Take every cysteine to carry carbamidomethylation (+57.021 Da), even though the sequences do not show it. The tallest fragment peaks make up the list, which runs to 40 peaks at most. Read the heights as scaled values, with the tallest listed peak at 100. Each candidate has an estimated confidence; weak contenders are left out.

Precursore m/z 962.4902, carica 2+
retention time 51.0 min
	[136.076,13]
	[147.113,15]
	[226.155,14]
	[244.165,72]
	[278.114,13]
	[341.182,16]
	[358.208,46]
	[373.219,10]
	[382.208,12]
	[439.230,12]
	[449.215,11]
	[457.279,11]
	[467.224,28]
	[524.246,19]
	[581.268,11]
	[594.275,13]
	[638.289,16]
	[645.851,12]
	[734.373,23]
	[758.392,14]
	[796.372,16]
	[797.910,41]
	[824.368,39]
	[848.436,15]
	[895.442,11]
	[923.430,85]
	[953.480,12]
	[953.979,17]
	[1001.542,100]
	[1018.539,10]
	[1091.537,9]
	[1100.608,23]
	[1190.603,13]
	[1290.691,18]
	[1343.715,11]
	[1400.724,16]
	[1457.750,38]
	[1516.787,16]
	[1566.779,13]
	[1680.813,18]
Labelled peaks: Y immonium = 136.076 | y1 = 147.113 | y2-H2O = 226.155 | y2 = 244.165 | int(NY) = 278.114 | y3-NH3 = 341.182 | y3 = 358.208 | int(PAVN) = 382.208 | a4 = 439.230 | b4-H2O = 449.215 | y4 = 457.279 | b4 = 467.224 | b5 = 524.246 | b6 = 581.268 | b7 = 638.289 | a8 = 796.372 | y15^2+ = 797.910 | b8 = 824.368 | y16^2+ = 848.436 | a9 = 895.442 | b9 = 923.430 | p-H2O^2+ = 953.480 | p-NH3^2+ = 953.979 | y9 = 1001.542 | b11 = 1091.537 | y10 = 1100.608 | b12 = 1190.603 | y12 = 1343.715 | y13 = 1400.724 | y14 = 1457.750 | b15 = 1566.779 | b16 = 1680.813
Potential peptides:
1) DLTHGGGWVPAVNYVNPK (confidence 99%)
Monoisotopic mass: 1922.9639 Da | Error: +1.0 ppm | Intensity explained: 87% | Bond coverage: 14 of 17 | From protein: non-specific serine/threonine protein kinase (PSYICH_LOCUS4557, A0A9P0CR31) | Location: 5956-5973

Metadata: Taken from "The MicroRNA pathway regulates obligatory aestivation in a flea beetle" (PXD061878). This one is from Psylliodes chrysocephalus. Sample details: material: whole body, adult females (pool of 4). Protein digestion was performed with trypsin. Instrument and fragmentation method: Q Exactive, HCD.